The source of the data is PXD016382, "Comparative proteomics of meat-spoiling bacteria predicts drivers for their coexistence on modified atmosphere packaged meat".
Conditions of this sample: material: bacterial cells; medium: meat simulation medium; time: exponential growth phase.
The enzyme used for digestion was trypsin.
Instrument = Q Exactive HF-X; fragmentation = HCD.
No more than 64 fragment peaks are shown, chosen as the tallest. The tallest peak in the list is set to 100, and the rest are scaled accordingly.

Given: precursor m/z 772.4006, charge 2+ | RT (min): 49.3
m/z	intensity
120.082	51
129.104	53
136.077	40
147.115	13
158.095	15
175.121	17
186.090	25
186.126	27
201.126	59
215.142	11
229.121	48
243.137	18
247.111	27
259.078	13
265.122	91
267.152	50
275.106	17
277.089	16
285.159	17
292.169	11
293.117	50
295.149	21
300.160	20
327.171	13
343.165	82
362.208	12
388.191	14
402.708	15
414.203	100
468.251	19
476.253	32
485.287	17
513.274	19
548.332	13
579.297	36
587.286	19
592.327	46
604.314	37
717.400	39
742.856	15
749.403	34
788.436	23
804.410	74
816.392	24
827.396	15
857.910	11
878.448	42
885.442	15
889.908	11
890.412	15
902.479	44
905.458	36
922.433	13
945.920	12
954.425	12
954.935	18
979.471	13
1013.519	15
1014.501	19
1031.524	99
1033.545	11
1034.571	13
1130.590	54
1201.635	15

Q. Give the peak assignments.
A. y1 +K at 147.115, y3 +NT at 362.208, y4 +N at 476.253, y5 +Q at 604.314, y6 +I at 717.400, y7 +A at 788.436, y8 +N at 902.479, y9 +E at 1031.524, y10 +V at 1130.590, y11 +A at 1201.635, b2 +DL at 229.121, b3 +N at 343.165, b4 +A at 414.203, b5 +V at 513.274, b8 +ENA at 827.396, y1-H2O at 129.104, y5-NH3 at 587.286, y9-H2O at 1013.519, y9-NH3 at 1014.501, a2 at 201.126, NA-CO internal at 158.095, NA internal at 186.090, NAV internal at 285.159, AVE internal at 300.160

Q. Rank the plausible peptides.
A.
#1 DLNAVENAIQNNTK (99%)